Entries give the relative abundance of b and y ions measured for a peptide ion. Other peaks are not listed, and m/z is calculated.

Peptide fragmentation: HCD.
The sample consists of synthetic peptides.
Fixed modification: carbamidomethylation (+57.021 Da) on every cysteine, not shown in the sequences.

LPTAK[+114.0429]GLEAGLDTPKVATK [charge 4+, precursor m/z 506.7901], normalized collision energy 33
```
147.113,"26" = y1+
211.144,"16" = b2+
248.160,"18" = y2+
287.168,"3" = y8+++
312.192,"5" = b3+
313.187,"7" = b5++
319.198,"18" = y3+
322.211,"11" = y6++
341.698,"7" = b6++
372.734,"20" = y7++
383.229,"6" = b4+
398.240,"5" = b7++
418.266,"11" = y4+
430.248,"19" = y8++
462.761,"3" = b8++
467.265,"2" = y14+++
486.790,"14" = y9++
515.301,"95" = y10++
546.361,"6" = y5+
547.977,"10" = y15+++
550.819,"100" = y11++
571.656,"4" = y16+++
605.339,"8" = y17+++
615.340,"59" = y12++
625.367,"15" = b5+
637.690,"36" = y18+++
643.414,"71" = y6+
671.882,"7" = y13++
682.388,"28" = b6+
700.393,"29" = y14++
744.461,"34" = y7+
795.472,"7" = b7+
821.462,"9" = y15++
853.478,"5" = b16++
856.981,"4" = y16++
859.488,"53" = y8+
924.515,"4" = b8+
972.572,"8" = y9+
1029.594,"20" = y10+
1100.631,"8" = y11+
1229.674,"3" = y12+
```

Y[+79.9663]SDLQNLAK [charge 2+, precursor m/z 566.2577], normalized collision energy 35
```
147.113,"71" = y1+
218.150,"59" = y2+
331.069,"100" = b2+
331.234,"30" = y3+
445.277,"49" = y4+
446.096,"18" = b3+
559.180,"4" = b4+
573.336,"42" = y5+
686.420,"43" = y6+
801.446,"61" = y7+
888.479,"34" = y8+
```

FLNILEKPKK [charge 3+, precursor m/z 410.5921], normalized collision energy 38
```
147.113,"16" = y1+
261.160,"12" = b2+
275.208,"15" = y2+
371.745,"4" = y6++
372.261,"100" = y3+
375.203,"10" = b3+
428.287,"2" = y7++
485.308,"1" = y8++
500.355,"22" = y4+
629.398,"15" = y5+
742.482,"34" = y6+
855.566,"7" = y7+
969.609,"3" = y8+
```

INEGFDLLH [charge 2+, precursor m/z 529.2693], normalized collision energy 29
```
156.077,"92" = y1+
228.134,"86" = b2+
269.161,"44" = y2+
322.674,"2" = y5++
357.177,"17" = b3+
382.245,"23" = y3+
472.727,"8" = y8++
497.272,"46" = y4+
644.340,"33" = y5+
676.294,"6" = b6+
701.362,"100" = y6+
789.378,"7" = b7+
830.404,"95" = y7+
944.447,"98" = y8+
```

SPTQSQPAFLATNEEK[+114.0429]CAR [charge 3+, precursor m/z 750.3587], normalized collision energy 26
```
175.119,"13" = y1+
185.092,"16" = b2+
246.156,"8" = y2+
286.140,"9" = b3+
324.666,"3" = y4++
389.187,"2" = y5++
406.187,"27" = y3+
414.198,"19" = b4+
453.709,"5" = y6++
501.230,"14" = b5+
510.730,"16" = y7++
561.254,"32" = y8++
596.772,"25" = y9++
629.289,"42" = b6+
648.325,"25" = y4+
653.314,"13" = y10++
726.342,"3" = b7+
726.849,"10" = y11++
762.367,"2" = y12++
777.367,"40" = y5+
797.379,"46" = b8+
810.894,"100" = y13++
874.923,"8" = y14++
906.410,"39" = y6+
918.439,"29" = y15++
944.447,"66" = b9+
982.468,"10" = y16++
1020.453,"57" = y7+
1032.992,"13" = y17++
1057.531,"21" = b10+
1121.500,"68" = y8+
1128.568,"15" = b11+
1192.537,"58" = y9+
1229.616,"4" = b12+
1305.622,"16" = y10+
1452.690,"6" = y11+
1620.780,"6" = y13+
```

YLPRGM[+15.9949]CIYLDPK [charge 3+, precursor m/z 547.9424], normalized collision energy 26
```
147.113,"1" = y1+
244.166,"37" = y2+
277.155,"14" = b2+
447.702,"2" = b7++
504.244,"2" = b8++
585.775,"1" = b9++
635.340,"6" = y5+
683.336,"100" = y11++
699.831,"2" = b11++
739.878,"3" = y12++
894.396,"2" = b7+
1007.480,"2" = b8+
```

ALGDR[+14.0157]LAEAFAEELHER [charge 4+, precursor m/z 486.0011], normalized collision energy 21
```
185.128,"8" = b2+
420.732,"1" = b8++
442.217,"2" = y7++
515.751,"4" = y8++
551.270,"3" = y9++
567.285,"1" = y14+++
586.292,"100" = y15+++
615.791,"3" = y10++
623.987,"9" = y16+++
```

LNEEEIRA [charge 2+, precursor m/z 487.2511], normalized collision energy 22
```
228.134,"56" = b2+
246.156,"19" = y2+
357.177,"16" = b3+
359.240,"18" = y3+
373.688,"2" = y6++
430.709,"19" = y7++
442.727,"11" = b7++
486.219,"6" = b4+
488.283,"36" = y4+
615.262,"4" = b5+
617.325,"40" = y5+
728.346,"7" = b6+
746.368,"100" = y6+
860.411,"43" = y7+
```

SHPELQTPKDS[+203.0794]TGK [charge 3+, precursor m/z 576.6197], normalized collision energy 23
```
204.134,"2" = y2+
225.098,"100" = b2+
226.100,"8" = b4++
451.194,"2" = b4+
468.238,"2" = y7++
564.278,"2" = b5+
567.283,"2" = b10++
692.336,"2" = b6+
752.380,"88" = y12++
793.384,"2" = b7+
```